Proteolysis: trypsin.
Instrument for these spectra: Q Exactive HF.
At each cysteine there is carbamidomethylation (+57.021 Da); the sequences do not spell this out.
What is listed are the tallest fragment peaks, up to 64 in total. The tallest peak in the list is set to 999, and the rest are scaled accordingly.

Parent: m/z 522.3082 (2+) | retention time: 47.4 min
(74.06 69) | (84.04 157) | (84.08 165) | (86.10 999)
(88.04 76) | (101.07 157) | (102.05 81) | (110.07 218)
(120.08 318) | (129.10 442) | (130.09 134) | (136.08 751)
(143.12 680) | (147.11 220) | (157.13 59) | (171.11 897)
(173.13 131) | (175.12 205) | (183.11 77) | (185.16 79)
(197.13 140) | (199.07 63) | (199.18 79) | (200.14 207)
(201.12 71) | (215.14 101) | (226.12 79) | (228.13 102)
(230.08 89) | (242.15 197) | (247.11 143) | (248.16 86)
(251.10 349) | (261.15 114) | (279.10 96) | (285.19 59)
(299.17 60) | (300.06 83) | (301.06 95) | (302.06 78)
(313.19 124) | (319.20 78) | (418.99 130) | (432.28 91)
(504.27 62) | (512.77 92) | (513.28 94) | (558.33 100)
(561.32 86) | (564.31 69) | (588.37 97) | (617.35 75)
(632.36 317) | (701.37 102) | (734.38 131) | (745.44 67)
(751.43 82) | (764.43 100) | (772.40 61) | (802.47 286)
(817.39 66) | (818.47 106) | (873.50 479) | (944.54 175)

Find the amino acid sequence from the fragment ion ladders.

For precursor m/z 522.3082 and charge 2+: neutral mass 1042.602 Da.

y series, read from the C-terminus, beginning at water plus a proton (19.018):
y1 147.11: +128.09 = K
y2 248.16: +101.05 = T
y3 319.20: +71.04 = A
y4 432.28: +113.08 = L/I
y5 561.32: +129.04 = E
y6 632.36: +71.04 = A
y7 745.44: +113.08 = L/I
y8 802.47: +57.03 = G
y9 873.50: +71.03 = A
y10 944.54: +71.04 = A
From the end of the y ladder to the whole peptide (MH+): 99.07 = V

b ladder (N-terminus first), start = proton (1.007):
b2 171.11: +170.10 = a gap that fits A + V, or G + L/I (order open)
b3 242.15: +71.04 = A
b4 299.17: +57.02 = G

The spectrum is assigned to VAAGLAELATK, calculated mass 1042.602 Da. These steps cannot tell L from I.

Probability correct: 99%
Marked peaks:
ion	m/z
y1	147.11
y2	248.16
y3	319.20
y4	432.28
y5	561.32
y6	632.36
y7	745.44
y8	802.47
y9	873.50
y10	944.54
b2	171.11
b3	242.15
b4	299.17
y1-H2O	129.10
y1-NH3	130.09
a2	143.12
int. AAGL	313.19
immonium T	74.06
immonium E-H2O	84.04
immonium K-NH3	84.08
immonium L/I	86.10
immonium E	102.05